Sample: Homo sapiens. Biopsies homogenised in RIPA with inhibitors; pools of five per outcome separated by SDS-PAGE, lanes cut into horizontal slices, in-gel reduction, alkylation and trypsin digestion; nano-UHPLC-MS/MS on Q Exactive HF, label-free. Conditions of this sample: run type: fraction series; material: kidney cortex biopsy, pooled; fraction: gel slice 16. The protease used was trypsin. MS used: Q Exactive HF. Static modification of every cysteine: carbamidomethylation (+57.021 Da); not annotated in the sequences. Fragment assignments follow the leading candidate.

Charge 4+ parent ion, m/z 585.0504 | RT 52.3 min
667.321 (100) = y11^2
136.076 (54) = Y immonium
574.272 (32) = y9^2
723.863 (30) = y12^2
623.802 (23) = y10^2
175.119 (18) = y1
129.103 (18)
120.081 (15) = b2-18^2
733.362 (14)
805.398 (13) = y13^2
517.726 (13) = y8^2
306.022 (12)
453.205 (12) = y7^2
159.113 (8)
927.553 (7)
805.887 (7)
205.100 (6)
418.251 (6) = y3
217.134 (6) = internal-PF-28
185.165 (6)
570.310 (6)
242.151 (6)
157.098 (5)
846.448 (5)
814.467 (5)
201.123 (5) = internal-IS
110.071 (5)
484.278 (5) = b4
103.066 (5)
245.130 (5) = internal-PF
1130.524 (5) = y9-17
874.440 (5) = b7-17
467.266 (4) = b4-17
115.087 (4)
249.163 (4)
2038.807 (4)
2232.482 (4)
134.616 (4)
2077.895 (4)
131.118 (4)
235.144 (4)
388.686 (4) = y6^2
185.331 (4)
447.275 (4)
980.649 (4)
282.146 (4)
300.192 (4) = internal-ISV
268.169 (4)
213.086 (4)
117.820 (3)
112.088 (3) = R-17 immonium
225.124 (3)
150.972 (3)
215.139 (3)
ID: QKNIPFYISVLEENEDSRR (confidence 99%)
Modified residues: none | Theoretical neutral mass: 2336.1761 Da | Mass error: -1.5 ppm | Explained intensity: 66% | Bonds covered: 11 of 18 | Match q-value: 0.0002 | Observed mass: 2336.172 Da | Order not fixed by the main ion series: Q1-I4, P5-F6, N14-D16, S17-R18